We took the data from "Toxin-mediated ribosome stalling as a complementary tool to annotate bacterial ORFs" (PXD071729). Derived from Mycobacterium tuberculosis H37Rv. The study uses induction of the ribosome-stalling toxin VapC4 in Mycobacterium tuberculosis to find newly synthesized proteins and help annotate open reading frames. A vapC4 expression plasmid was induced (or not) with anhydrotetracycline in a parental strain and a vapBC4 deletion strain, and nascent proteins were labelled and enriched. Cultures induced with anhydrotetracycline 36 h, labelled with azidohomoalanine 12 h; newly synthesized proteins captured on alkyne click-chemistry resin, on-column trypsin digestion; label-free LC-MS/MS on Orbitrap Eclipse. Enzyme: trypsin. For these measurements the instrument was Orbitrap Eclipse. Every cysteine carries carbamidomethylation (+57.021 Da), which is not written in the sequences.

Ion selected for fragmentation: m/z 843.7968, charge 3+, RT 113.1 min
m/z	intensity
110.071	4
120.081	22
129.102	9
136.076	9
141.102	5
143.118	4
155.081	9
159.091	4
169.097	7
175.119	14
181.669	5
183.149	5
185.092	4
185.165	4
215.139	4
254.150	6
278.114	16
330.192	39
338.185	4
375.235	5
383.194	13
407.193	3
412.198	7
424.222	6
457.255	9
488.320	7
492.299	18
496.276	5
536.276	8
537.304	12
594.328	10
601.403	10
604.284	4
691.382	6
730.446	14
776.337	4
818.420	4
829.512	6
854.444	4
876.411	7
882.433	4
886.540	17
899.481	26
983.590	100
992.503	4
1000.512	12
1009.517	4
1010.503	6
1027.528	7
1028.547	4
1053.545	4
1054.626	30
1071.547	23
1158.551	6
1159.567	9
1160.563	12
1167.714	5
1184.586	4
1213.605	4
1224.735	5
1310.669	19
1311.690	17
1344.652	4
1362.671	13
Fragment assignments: 175.119 is y_1 +R, 375.235 is y_3 +SI, 488.320 is y_4 +I, 601.403 is y_5 +I, 730.446 is y_6 +E, 829.512 is y_7 +V, 886.540 is y_8 +G, 983.590 is y_9 +P, 492.299 is y_9²⁺, 1054.626 is y_10 +A, 1167.714 is y_11 +I, 1224.735 is y_12 +G, 169.097 is b_2 +AP, 424.222 is b_5 +SPA, 537.304 is b_6 +L, 594.328 is b_7 +G, 691.382 is b_8 +P, 1000.512 is b_11 +PPD, 1071.547 is b_12 +A, 1362.671 is b_15 +FSG, 1053.545 is b_12-H2O, 1344.652 is b_15-H2O, 141.102 is a_2, 155.081 is int. GP, 185.092 is int. PS, 254.150 is int. PGV, 383.194 is int. PGVE, 407.193 is int. PPPD, 496.276 is int. PGVEI, 120.081 is imm. F
Best match: APSPALGPPPDAFSGIAPGVEIISIR
Confidence in the match: almost certain, 99%
Other contenders: nothing close
Modifications: none
Monoisotopic mass: 2528.3639 Da
Mass error: +1.9 ppm
Protein: Mycosin-5 (mycP5, O53945)
Protein positions: 257-282
Specificity: one end was not made by the enzyme
Residues the ladder does not order: A1-P2, S3-A5, P9-D11, F13-S14, S24-I25